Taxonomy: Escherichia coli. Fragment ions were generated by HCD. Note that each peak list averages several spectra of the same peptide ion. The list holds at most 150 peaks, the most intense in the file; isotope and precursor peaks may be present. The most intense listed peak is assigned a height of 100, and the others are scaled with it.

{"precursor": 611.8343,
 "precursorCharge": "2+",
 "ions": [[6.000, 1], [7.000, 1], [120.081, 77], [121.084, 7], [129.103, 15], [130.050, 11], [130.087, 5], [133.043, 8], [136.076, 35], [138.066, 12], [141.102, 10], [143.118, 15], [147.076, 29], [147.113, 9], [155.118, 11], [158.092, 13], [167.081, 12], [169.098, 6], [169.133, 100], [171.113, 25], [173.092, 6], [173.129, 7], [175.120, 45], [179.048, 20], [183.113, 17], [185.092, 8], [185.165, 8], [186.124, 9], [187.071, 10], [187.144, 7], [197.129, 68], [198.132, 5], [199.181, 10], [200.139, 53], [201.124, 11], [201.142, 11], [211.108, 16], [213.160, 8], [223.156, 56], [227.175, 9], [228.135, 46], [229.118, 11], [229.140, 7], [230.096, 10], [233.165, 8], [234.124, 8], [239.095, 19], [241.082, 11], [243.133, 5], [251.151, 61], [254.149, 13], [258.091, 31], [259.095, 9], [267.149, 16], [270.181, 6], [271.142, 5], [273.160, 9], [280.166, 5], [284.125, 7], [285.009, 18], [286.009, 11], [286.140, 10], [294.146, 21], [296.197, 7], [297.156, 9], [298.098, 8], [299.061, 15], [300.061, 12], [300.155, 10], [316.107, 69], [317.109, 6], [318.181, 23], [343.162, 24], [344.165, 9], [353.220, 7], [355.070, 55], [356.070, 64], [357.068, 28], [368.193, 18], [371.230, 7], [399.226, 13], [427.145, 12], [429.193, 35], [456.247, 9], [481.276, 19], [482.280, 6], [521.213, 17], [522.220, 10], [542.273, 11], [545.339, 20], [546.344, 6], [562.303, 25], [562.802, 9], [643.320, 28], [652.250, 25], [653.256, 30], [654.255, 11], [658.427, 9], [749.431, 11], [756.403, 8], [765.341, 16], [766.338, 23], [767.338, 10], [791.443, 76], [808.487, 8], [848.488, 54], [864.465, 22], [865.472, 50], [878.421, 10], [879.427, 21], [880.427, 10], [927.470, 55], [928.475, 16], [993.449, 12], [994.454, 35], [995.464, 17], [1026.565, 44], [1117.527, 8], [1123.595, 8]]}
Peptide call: VPVGNITILHC(cam)
Match probability: 99%
Chemical formula: C54H91N15O15S | Bond coverage: 10 of 10 | Stretches of unproven order: none
Annotation: 179.05: y(1) | 316.11: y(2) | 429.19: y(3) | 542.27: y(4) | 643.32: y(5) | 756.40: y(6) | 927.47: y(8) | 1123.60: y(10) | 562.30: y(10)++ | 197.13: b(2) | 296.20: b(3) | 353.22: b(4) | 298.10: y(2)-H2O | 169.13: a(2) | 254.15: PVG internal | 271.14: VGN internal | 368.19: PVGN internal | 481.28: PVGNI internal | 133.04: imm. C(cam) | 198.13: b(2) iso1 | 317.11: y(2) iso1 | 482.28: PVGNI internal iso1 | 562.80: y(10)++ iso1 | 928.48: y(8) iso1